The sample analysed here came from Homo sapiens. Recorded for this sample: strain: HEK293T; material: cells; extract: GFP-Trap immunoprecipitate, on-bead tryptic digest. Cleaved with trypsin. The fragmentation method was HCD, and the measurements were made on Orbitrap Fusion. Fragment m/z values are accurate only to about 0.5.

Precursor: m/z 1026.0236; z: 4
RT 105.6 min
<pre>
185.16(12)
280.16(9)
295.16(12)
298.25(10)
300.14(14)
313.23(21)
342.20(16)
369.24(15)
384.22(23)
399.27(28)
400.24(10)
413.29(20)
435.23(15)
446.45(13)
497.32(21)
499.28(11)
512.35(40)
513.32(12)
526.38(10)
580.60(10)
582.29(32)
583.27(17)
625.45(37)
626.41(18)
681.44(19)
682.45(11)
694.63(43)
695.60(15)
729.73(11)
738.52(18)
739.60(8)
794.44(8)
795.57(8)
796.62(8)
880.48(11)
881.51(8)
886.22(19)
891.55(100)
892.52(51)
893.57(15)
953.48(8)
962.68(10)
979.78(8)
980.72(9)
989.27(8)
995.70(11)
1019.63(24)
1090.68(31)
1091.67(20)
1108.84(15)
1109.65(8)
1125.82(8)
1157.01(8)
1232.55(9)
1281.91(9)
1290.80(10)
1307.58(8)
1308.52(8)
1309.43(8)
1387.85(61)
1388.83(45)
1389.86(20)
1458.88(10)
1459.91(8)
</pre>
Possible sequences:
- IDLAVLLGKTPSTM(ox)ENDSSNLDPSQAPSLAQPLVFSNSK (confidence 99%)
PTMs: oxidation on M14 | Chemical formula: C177H290N46O63S | Explained intensity: 64% | Protein match: Ubiquitin-associated protein 2-like (UBAP2L, Q14157) | Residues: 282-320 | Organism: Homo sapiens | Observed mass: 4100.065 Da
Peak labels:
<pre>
185.16(12) "?"
280.16(9) "?"
295.16(12) "?"
298.25(10) "?"
300.14(14) "?"
313.23(21) "?"
342.20(16) "b(3)"
369.24(15) "?"
384.22(23) "?"
399.27(28) "?"
400.24(10) "?"
413.29(20) "b(4)"
435.23(15) "y(4)"
446.45(13) "y(8) 2+"
497.32(21) "?"
499.28(11) "?"
512.35(40) "b(5)"
513.32(12) "b(5) isotope"
526.38(10) "?"
580.60(10) "?"
582.29(32) "y(5)"
583.27(17) "y(5) isotope"
625.45(37) "b(6)"
626.41(18) "b(6) isotope"
681.44(19) "y(6)"
682.45(11) "?"
694.63(43) "y(13) 2+"
695.60(15) "?"
729.73(11) "?"
738.52(18) "b(7)"
739.60(8) "b(7) isotope"
794.44(8) "y(7)"
795.57(8) "b(8)"
796.62(8) "?"
880.48(11) "?"
881.51(8) "?"
886.22(19) "y(17) 2+"
891.55(100) "y(8)"
892.52(51) "y(8) isotope"
893.57(15) "?"
953.48(8) "?"
962.68(10) "?"
979.78(8) "?"
980.72(9) "?"
989.27(8) "?"
995.70(11) "?"
1019.63(24) "y(9)"
1090.68(31) "y(10)"
1091.67(20) "y(10) isotope"
1108.84(15) "b(21) 2+"
1109.65(8) "?"
1125.82(8) "?"
1157.01(8) "b(22)-H2O 2+"
1232.55(9) "?"
1281.91(9) "?"
1290.80(10) "y(12)"
1307.58(8) "?"
1308.52(8) "?"
1309.43(8) "?"
1387.85(61) "y(13)"
1388.83(45) "y(13) isotope"
1389.86(20) "?"
1458.88(10) "y(14)"
1459.91(8) "y(14) isotope"
</pre>